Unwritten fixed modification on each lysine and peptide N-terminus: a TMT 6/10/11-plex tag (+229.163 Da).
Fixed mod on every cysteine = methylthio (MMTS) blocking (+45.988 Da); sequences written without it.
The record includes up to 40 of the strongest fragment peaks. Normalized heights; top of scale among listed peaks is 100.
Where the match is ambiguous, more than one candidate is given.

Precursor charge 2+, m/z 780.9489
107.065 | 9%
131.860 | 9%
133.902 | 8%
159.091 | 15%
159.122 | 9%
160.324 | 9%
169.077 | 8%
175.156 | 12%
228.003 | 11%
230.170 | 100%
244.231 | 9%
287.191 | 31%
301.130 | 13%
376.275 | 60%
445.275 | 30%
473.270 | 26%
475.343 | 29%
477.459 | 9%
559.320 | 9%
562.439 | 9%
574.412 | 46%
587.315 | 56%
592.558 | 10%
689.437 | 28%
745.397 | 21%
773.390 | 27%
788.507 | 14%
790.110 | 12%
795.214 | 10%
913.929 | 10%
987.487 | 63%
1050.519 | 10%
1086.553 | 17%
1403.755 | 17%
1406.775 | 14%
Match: GWNWVDVVK 99%
PTMs: only the fixed ones; Monoisotopic mass: 1559.8866 Da; Precursor mass error: -2.1 ppm; Bonds covered: 8 of 8; Species: Oryctolagus cuniculus; Measured neutral mass: 1559.883 Da
Fragment ions: immonium W at 159.091, whole tag at 230.170, b1 at 287.191, int(WN) at 301.130, y1 at 376.275, a2 at 445.275, b2 at 473.270, y2 at 475.343, a3 at 559.320, y3 at 574.412, b3 at 587.315, y4 at 689.437, a4 at 745.397, b4 at 773.390, y5 at 788.507, b6 at 987.487, b7 at 1086.553

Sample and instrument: The sample material stems from Oryctolagus cuniculus. Sample details: strain: New Zealand White; material: left ventricular myocardium; tmt channels: daunorubicin-treated and saline control, 3 animals each. The protease used was trypsin. Spectra were acquired by HCD fragmentation; the instrument was Q Exactive.